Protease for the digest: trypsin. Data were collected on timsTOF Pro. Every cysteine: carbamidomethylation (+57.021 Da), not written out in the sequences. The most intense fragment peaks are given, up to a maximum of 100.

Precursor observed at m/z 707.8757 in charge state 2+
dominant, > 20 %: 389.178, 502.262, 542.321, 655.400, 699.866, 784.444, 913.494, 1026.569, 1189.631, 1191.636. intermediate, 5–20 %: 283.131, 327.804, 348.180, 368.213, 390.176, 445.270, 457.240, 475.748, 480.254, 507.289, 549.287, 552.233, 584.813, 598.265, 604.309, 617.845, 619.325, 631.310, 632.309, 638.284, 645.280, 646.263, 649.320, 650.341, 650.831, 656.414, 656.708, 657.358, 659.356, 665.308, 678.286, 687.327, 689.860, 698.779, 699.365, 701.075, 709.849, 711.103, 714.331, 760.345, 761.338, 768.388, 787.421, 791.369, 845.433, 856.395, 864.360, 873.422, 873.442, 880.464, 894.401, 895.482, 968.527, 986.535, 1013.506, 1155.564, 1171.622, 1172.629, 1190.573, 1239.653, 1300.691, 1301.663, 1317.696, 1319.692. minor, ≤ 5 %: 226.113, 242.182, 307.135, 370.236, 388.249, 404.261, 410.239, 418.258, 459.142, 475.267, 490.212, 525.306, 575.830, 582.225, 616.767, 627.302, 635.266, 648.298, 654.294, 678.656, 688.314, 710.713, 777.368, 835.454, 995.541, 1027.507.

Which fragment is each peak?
{"b2": 226.113, "y3": 388.249, "b3": 389.178, "y4": 445.270, "y8++": 457.240, "b4": 502.262, "y5-NH3": 525.306, "y5": 542.321, "b5": 631.310, "y11-H2O++": 650.341, "y11-NH3++": 650.831, "y6": 655.400, "y11++": 659.356, "precursor-NH3++": 699.365, "b6": 760.345, "y7": 784.444, "a7": 845.433, "b7-NH3": 856.395, "b7": 873.442, "y8-H2O": 895.482, "y8": 913.494, "y9": 1026.569, "b9": 1027.507, "b10": 1155.564, "y10-H2O": 1171.622, "y10-NH3": 1172.629, "y10": 1189.631, "y11-NH3": 1300.691, "y11": 1317.696}

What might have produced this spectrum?
PQYLEELPGQLK, confident